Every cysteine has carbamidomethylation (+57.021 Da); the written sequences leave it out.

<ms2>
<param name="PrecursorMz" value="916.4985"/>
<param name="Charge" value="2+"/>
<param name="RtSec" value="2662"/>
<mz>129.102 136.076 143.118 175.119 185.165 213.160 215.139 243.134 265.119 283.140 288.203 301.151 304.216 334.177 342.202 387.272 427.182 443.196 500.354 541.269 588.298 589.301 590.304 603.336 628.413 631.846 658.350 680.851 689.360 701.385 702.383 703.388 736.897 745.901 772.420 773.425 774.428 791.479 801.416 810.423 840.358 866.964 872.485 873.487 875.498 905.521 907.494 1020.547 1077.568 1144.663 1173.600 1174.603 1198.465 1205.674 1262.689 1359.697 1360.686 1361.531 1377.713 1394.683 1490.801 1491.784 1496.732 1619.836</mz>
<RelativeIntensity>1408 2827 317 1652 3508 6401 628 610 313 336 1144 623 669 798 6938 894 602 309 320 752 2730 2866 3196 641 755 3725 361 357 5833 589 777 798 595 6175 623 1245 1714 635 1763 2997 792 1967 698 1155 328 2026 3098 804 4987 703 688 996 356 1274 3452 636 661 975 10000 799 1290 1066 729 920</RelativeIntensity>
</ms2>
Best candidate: VLEIN[+0.9840]GKGDNYQLVLR
ID confidence: firm, 99%
Theoretical neutral mass: 1830.9840 Da
Precursor error: -0.8 ppm
Explained intensity: 73%
Bonds covered: 15 of 15
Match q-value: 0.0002
Protein's organism: Synechocystis sp.
Observed mass: 1830.982 Da
Peaks accounted for: y1 175.119, y2 288.203, y3 387.272, y4 500.354, y5 628.413, y6 791.479, y7 905.521, y8 1020.547, y9 1077.568, y10 1205.674, y10^2 603.336, y11 1262.689, y11^2 631.846, y12 1377.713, y12^2 689.360, y13 1490.801, y13^2 745.901, y14 1619.836, y14^2 810.423, y15^2 866.964, b2 213.160, b3 342.202, y12-H2O 1359.697, y12-NH3 1360.686, y12-NH3^2 680.851, y13-H2O^2 736.897, y14-H2O^2 801.416, a2 185.165, parent-H2O^2 907.494, int(LE-CO) 215.139, int(LE) 243.134, int(N[+0.9840]GK) 301.151, imm Y 136.076

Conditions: The sample was obtained from Synechocystis sp. PCC 6803 substr. GT-I. Recorded for this sample: strain: PCC 6803 substrain GT-I; material: cells; medium: BG-11; setting: turbidostat photobioreactor, artificial day-night light regime, 7% CO2. Protease: trypsin. The mass spectrometer used was Q Exactive HF, with HCD as the fragmentation method.